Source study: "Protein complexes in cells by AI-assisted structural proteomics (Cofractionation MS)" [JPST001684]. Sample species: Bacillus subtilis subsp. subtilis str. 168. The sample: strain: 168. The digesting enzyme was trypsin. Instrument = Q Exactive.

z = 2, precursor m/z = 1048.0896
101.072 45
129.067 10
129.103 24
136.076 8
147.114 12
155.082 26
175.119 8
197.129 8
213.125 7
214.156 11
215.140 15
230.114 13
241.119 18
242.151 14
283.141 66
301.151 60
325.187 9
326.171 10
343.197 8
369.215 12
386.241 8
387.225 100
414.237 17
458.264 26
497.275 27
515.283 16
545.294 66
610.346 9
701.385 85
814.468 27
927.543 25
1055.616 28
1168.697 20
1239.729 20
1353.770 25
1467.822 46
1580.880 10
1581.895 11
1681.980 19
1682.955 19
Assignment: ATQITLNNALQLIGVSAPE[Methyl]K - 90%
Modifications: methylation on E19
Calculated mass: 2094.1685 Da
Protein: Arginine--tRNA ligase (argS, P46906)
Order not shown by the fragments: A1-Q3, G14-V15, P18-E19
Ions assigned:
101.072 45 immonium Q
129.067 10 none
129.103 24 y1-H2O
136.076 8 none
147.114 12 y1
155.082 26 b2-H2O
175.119 8 none
197.129 8 IT-H2O internal
213.125 7 PE[Methyl]-CO internal
214.156 11 QI-CO internal
215.140 15 IT internal
230.114 13 TQ internal
241.119 18 PE[Methyl] internal
242.151 14 QI internal
283.141 66 b3-H2O
301.151 60 b3
325.187 9 TQI-H2O internal
326.171 10 none
343.197 8 TQI internal
369.215 12 y3-H2O
386.241 8 a4
387.225 100 y3
414.237 17 b4
458.264 26 y4
497.275 27 b5-H2O
515.283 16 b5
545.294 66 y5
610.346 9 none
701.385 85 y7
814.468 27 y8
927.543 25 y9
1055.616 28 y10
1168.697 20 y11
1239.729 20 y12
1353.770 25 y13
1467.822 46 y14
1580.880 10 none
1581.895 11 none
1681.980 19 none
1682.955 19 none